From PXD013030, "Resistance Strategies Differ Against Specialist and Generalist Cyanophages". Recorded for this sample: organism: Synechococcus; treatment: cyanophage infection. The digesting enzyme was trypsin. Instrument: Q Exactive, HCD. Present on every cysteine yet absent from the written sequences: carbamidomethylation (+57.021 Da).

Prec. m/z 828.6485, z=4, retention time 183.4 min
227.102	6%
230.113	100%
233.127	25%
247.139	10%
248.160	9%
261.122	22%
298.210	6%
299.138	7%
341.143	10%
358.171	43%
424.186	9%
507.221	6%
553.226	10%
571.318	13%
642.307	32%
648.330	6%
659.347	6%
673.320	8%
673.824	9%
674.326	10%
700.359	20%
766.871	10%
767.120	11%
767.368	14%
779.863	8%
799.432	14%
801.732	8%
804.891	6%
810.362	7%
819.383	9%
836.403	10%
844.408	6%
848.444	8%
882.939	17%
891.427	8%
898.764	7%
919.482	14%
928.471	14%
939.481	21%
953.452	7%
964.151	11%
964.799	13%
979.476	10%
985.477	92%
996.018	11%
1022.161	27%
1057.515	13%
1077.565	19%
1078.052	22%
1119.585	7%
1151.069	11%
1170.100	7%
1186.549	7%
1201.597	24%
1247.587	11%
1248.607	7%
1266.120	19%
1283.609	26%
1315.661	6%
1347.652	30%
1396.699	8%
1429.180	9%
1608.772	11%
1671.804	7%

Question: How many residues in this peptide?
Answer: Residue count: 27.

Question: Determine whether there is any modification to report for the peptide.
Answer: Yes. Reportable: oxidation on M9.

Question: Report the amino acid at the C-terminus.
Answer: Lysine (K).

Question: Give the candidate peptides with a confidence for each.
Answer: TQQPYYETM[+15.9949]YILRPDIPEEEVESHVTK, probability 0.99

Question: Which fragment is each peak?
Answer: internal PE (227.102), b2 (230.113), internal PY-28 (233.127), y2 (248.160), internal PY (261.122), b3-17 (341.143), b3 (358.171), internal PYY (424.186), internal PYYE (553.226), y5 (571.318), y11^2+ (642.307), y6 (700.359), y7 (799.432), y14^2+ (804.891), y21^3+ (844.408), y15^2+ (882.939), y22^3+ (898.764), y8 (928.471), y16^2+ (939.481), y24^3+ (985.477), y17^2+ (996.018), y9 (1057.515), y18^2+ (1077.565), y19^2+ (1151.069), y10 (1186.549), y20^2+ (1201.597), y21^2+ (1266.120), y11 (1283.609), y22^2+ (1347.652), y12 (1396.699), y23^2+ (1429.180), y14 (1608.772)

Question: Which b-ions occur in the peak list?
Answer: b2 and b3.

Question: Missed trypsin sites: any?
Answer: Zero missed sites.

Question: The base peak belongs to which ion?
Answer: The signal at m/z 230.113 is annotated b2: the first 2 residues (TQ), charge 1+.

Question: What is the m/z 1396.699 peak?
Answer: The signal at m/z 1396.699 corresponds to y12, namely the last 12 residues (IPEEEVESHVTK), charge 1+.